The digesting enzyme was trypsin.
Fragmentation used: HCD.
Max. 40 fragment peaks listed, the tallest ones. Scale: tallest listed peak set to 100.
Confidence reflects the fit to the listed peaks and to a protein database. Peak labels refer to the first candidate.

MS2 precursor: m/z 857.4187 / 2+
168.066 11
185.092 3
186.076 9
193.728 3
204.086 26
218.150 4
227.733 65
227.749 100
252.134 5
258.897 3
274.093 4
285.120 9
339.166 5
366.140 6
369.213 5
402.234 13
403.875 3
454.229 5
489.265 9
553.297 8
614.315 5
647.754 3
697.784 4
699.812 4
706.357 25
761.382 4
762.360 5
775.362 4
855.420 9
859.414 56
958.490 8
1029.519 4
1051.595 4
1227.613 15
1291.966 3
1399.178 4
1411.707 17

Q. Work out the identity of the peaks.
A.
218.150,y2
285.120,b3-H2O
369.213,internal PTAV
402.234,y4
454.229,internal PSPTA
489.265,y5
553.297,internal PSPTAV
614.315,y13^2
706.357,y15^2
761.382,y16-H2O^2
762.360,y8
855.420,b9
859.414,y9
958.490,y10
1029.519,y11
1227.613,y13
1411.707,y15

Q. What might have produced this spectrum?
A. SSQPSPTAVPASDSPSAK
Estimated confidence: confident

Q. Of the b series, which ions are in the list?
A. b9.

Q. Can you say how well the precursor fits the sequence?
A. We calculate m/z 857.4181, so the error is +0.7 ppm.

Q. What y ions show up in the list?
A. y2, y4, y5, y8, y9, y10, y11, y13 and y15.

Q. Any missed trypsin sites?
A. The peptide contains none.